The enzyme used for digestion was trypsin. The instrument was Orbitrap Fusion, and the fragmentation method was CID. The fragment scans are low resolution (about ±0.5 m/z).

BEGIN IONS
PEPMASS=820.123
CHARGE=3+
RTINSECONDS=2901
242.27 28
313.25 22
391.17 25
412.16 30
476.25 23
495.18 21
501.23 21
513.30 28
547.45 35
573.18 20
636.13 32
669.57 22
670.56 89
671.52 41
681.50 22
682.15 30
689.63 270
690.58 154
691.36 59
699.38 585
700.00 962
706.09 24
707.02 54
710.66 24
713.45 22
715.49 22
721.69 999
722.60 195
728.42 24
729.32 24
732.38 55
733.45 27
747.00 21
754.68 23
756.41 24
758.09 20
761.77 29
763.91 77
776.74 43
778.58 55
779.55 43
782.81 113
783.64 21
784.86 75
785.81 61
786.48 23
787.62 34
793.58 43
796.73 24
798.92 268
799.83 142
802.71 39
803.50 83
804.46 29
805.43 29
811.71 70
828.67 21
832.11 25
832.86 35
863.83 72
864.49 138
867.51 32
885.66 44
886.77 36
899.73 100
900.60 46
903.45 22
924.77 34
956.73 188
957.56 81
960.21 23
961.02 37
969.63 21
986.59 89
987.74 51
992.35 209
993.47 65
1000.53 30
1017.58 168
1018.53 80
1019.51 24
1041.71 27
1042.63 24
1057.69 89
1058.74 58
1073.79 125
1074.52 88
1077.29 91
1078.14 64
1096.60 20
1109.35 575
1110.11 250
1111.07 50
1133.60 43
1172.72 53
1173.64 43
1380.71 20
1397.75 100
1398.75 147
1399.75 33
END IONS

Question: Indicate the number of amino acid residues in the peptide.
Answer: Residues: 24.

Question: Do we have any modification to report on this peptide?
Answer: Yes. Modification(s): oxidation on M14.

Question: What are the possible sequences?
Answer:
- IKAYANAAVDPAIM(+15.99)GIGPVSATRR (0.99)

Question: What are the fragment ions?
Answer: y14²⁺ = 721.69; y22²⁺ = 1109.35; y6 = 689.63; y20²⁺ = 992.35; y9 or y19²⁺ = 956.73; b10 = 1017.58; y6 isotope = 690.58; y21²⁺ = 1073.79; y23³⁺ = 782.81; y18²⁺ = 899.73; b8 = 803.50; b10 isotope = 1018.53; b7 = 732.38; b5 = 547.45; b8 isotope = 804.46; b2 = 242.27; b7 isotope = 733.45; b4 = 476.25

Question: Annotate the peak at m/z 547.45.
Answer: m/z 547.45: b5, the first 5 residues (IKAYA), charge 1+.

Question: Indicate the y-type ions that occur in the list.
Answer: y6, y14, y18, y20, y21, y22 and y23.

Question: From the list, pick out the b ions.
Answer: b2, b4, b5, b7, b8 and b10.

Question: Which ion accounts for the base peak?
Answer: Peak at m/z 721.69, assigned y14²⁺: the last 14 residues (PAIMGIGPVSATRR), charge 2+.